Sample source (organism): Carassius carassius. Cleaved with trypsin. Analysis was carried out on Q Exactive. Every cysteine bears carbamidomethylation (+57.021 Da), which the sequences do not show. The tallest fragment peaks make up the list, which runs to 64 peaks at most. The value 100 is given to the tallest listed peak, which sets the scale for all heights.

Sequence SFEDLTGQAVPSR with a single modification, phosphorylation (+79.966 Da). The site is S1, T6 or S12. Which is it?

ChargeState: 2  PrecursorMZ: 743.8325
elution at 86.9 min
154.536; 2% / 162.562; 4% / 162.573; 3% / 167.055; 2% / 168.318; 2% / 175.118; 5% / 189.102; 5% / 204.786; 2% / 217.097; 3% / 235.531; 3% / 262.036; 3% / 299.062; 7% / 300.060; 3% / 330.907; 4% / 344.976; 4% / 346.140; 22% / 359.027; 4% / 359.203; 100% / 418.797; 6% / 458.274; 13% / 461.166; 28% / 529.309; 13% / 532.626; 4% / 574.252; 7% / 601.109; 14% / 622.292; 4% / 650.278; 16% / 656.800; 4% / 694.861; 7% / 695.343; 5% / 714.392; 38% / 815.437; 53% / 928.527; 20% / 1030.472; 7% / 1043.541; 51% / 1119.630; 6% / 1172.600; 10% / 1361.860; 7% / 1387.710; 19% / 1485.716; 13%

The modification is placed on S1, which gives S[Phospho]FEDLTGQAVPSR. The fragment evidence, y8 at 815.437, y9 at 928.527 and y10 at 1043.541, agrees with S1 but not with T6. Checked against y3 at 359.203, y8 at 815.437 and y10 at 1043.541: S1 fits, no fit for S12.

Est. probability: 99%
Peak annotations: 175.118 y1; 217.097 b2-H3PO4; 346.140 b3-H3PO4; 359.203 y3; 458.274 y4; 461.166 b4-H3PO4; 529.309 y5; 574.252 b5-H3PO4; 714.392 y7; 815.437 y8; 928.527 y9; 1030.472 b10-H3PO4; 1043.541 y10; 1172.600 y11